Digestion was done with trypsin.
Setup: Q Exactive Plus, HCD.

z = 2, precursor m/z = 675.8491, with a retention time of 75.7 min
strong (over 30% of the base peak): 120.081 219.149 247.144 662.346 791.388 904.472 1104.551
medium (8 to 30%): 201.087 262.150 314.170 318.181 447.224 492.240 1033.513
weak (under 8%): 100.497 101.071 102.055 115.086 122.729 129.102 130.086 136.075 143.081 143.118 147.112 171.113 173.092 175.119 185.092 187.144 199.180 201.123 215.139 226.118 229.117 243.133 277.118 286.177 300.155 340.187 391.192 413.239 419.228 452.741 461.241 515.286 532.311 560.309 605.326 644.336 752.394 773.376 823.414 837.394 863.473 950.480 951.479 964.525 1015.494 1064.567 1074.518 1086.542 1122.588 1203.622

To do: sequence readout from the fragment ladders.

For the precursor at m/z 675.8491 in charge state 2+, the neutral mass is 1349.684 Da.

For the y series, read from the C-terminus and start from water plus a proton (19.018):
y1 175.119: +156.101 = R
y2 262.150: +87.031 = S
y3 391.192: +129.042 = E
y4 492.240: +101.048 = T
y5 605.326: +113.086 = L/I
y6 662.346: +57.020 = G
y7 791.388: +129.042 = E
y8 904.472: +113.084 = L/I
y9 1033.513: +129.041 = E
y10 1104.551: +71.038 = A
y11 1203.622: +99.071 = V
Difference between MH+ and the last y ion: 147.07 = F

Reading the b ions from the N-terminus, with a proton (1.007) as the start:
b2 247.144: +246.137 = a gap that could be F + V
b3 318.181: +71.037 = A
b4 447.224: +129.043 = E
b5 560.309: +113.085 = L/I

The peptide comes out as FVAELEGITESR, calculated mass 1349.683 Da. The masses do not tell L from I, so that choice is not read from the ladders.

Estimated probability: 99%
Identified fragments:
  219.149 a2
  1104.551 y10
  120.081 Imm-F
  662.346 y6
  791.388 y7
  247.144 b2
  904.472 y8
  1033.513 y9
  318.181 b3
  492.240 y4
  201.087 int. AE
  262.150 y2
  447.224 b4
  314.170 int. AEL
  173.092 int. AE-CO
  300.155 int. VAE
  175.119 y1
  243.133 int. EL
  605.326 y5
  419.228 a4
  391.192 y3
  171.113 int. VA
  215.139 int. IT
  102.055 Imm-E
  773.376 y7-H2O
  1015.494 y9-H2O
  1203.622 y11
  532.311 a5
  143.118 int. VA-CO
  1086.542 y10-H2O
  413.239 int. VAEL
  560.309 b5
  187.144 int. IT-CO
  452.741 y8^2
  644.336 y6-H2O